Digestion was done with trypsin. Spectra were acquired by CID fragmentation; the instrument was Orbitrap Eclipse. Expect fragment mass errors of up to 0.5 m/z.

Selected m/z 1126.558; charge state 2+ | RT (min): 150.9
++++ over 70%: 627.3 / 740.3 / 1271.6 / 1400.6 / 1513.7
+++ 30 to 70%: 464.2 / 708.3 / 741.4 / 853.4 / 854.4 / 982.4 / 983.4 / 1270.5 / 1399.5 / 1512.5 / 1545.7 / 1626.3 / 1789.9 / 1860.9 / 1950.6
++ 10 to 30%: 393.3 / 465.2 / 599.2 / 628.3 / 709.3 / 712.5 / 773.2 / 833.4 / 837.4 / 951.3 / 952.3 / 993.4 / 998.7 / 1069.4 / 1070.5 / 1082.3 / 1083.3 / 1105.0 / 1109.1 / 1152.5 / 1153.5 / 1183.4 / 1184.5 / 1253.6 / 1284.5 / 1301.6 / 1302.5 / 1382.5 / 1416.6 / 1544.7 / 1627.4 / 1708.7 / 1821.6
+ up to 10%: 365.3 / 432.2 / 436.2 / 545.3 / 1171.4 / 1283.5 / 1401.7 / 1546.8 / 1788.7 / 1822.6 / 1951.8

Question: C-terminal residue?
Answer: Arginine, R.

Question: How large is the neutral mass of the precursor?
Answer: By the relation M = (m/z − 1.00728) × 2, M is 2251.101 Da.

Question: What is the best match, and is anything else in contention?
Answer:
* [+229.1629]-YAYLLESTMNEYIEQR | 0.99

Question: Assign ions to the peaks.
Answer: a1+ 365.3; b1+ 393.3; y3+ 432.2; a2+ 436.2; b2+ 464.2; b2+ iso1 465.2; y4+ 545.3; a3+ 599.2; b3+ 627.3; b3+ iso1 628.3; y5+ 708.3; y5+ iso1 709.3; b4+ 740.3; y6+ 837.4; b5+ 853.4; y7+ 951.3; b6+ 982.4; b7+ 1069.4; y8+ 1082.3; b8-H2O+ 1152.5; y9+ 1183.4; y10-NH3+ 1253.6; y10+ 1270.5; b9-H2O+ 1283.5; b9+ 1301.6; y11-NH3+ 1382.5; y11+ 1399.5; y12+ 1512.5; b11+ 1544.7; y14+ 1788.7